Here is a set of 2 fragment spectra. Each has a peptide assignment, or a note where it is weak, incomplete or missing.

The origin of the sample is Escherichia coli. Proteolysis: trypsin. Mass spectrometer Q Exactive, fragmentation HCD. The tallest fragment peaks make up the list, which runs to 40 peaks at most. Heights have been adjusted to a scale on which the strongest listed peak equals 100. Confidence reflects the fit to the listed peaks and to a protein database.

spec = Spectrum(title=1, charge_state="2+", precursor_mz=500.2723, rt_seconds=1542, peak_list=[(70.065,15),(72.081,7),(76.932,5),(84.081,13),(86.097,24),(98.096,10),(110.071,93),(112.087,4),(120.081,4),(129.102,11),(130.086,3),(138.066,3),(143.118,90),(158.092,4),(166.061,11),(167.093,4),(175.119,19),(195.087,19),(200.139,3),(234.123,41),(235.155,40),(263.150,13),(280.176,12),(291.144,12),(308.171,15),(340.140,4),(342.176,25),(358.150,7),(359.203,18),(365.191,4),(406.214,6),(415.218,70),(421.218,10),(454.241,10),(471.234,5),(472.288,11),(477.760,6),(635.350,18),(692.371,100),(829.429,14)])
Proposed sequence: [+57.0215]-LHGYLPSR, 85%; alternatively another sequence or form, 15%
Share of listed intensity explained: 74%
Order taken from the database: P6-S7
Ion assignments:
ion	m/z
y1	175.12
y3	359.20
y4	472.29
y5	635.35
y6	692.37
y7	829.43
y7 2+	415.22
b2	308.17
b3	365.19
y1-NH3	158.09
y3-NH3	342.18
y7-H2O 2+	406.21
a1	143.12
a2	280.18
internal HG-CO	167.09
internal HG	195.09
internal HGY	358.15
internal HGYL	471.23
imm(P)	70.07
imm(L/I)	86.10
imm(H)	110.07
imm(R-NH3)	112.09

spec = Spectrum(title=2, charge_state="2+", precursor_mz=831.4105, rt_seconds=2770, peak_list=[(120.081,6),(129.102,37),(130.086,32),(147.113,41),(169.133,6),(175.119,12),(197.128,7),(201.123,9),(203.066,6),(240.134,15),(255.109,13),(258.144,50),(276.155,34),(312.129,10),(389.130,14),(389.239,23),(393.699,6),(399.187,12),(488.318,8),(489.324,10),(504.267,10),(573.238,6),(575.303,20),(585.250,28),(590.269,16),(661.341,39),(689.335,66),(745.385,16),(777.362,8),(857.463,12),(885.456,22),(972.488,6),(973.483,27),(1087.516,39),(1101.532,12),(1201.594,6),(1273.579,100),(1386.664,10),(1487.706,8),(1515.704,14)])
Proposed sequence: [+57.0215]-DRFNVPVSDADIEK, 75%; alternatively D[+57.0215]RFNVPVSDADIEK, 10%; alternatively another sequence or form, 15%
Localization is not certain.
Ion assignments (top candidate):
ion	m/z
y1	147.11
y2	276.16
y3	389.24
y4	504.27
y5	575.30
y7	777.36
y9	973.48
y13 2+	745.39
b4	590.27
b5	689.34
b7	885.46
b8	972.49
b9	1087.52
b11	1273.58
b12	1386.66
b13	1515.70
y1-H2O	129.10
y1-NH3	130.09
y2-H2O	258.14
b2-NH3	312.13
b4-NH3	573.24
a5	661.34
a7	857.46
a13	1487.71
internal VP-CO	169.13
internal VP	197.13
internal SD	203.07
internal SDAD	389.13
internal PVSD	399.19
internal PVSDAD	585.25
imm(F)	120.08